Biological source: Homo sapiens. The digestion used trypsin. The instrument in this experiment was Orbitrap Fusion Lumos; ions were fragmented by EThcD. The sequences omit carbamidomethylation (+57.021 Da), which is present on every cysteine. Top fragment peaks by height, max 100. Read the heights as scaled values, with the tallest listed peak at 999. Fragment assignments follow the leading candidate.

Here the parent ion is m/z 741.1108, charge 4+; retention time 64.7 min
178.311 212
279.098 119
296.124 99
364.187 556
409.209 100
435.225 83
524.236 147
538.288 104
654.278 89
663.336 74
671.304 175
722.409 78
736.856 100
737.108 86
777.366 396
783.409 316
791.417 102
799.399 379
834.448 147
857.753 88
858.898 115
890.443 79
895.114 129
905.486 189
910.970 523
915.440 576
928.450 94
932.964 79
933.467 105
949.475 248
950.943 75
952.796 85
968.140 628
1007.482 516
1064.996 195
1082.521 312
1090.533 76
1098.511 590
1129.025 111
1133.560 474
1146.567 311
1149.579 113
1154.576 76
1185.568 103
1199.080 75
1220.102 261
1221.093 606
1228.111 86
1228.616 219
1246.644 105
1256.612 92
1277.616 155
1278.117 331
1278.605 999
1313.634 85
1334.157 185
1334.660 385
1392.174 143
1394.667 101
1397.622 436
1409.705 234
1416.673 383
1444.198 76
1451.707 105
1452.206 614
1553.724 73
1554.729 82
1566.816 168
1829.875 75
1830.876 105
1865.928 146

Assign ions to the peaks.
- 279.098: b2
- 296.124: c2
- 364.187: a3
- 409.209: c3
- 524.236: c4
- 538.288: y4
- 654.278: b5
- 671.304: c5
- 722.409: y6
- 736.856: precursor-NH3 4+
- 737.108: precursor-NH3 4+ isotope
- 777.366: c13 2+
- 783.409: z13 2+
- 791.417: y13 2+
- 799.399: c6
- 834.448: z7
- 858.898: c14 2+
- 895.114: y23 3+
- 915.440: c15 2+
- 932.964: z16 2+
- 933.467: z16 2+ isotope
- 949.475: z8
- 1007.482: c17 2+
- 1064.996: c18 2+
- 1082.521: z19 2+
- 1090.533: y19 2+
- 1098.511: c9
- 1129.025: c19 2+
- 1133.560: z10
- 1146.567: z20 2+
- 1149.579: y10
- 1154.576: y20 2+
- 1185.568: c20 2+
- 1220.102: z21 2+
- 1221.093: c21 2+
- 1228.111: y21 2+
- 1228.616: y21 2+ isotope
- 1246.644: z11
- 1277.616: z22 2+
- 1278.117: z22 2+ isotope
- 1278.605: c22 2+
- 1334.157: z23 2+
- 1334.660: z23 2+ isotope
- 1397.622: c12
- 1409.705: z12
- 1416.673: c24 2+
- 1553.724: c13
- 1554.729: c13 isotope
- 1566.816: z13+H
- 1829.875: c15
- 1830.876: c15 isotope
- 1865.928: z16+H

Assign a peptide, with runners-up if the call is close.
YDLDFKSPDDPSRYISPDQLADLYK [99%]

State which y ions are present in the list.
y4, y6, y10, y13, y19, y20, y21 and y23.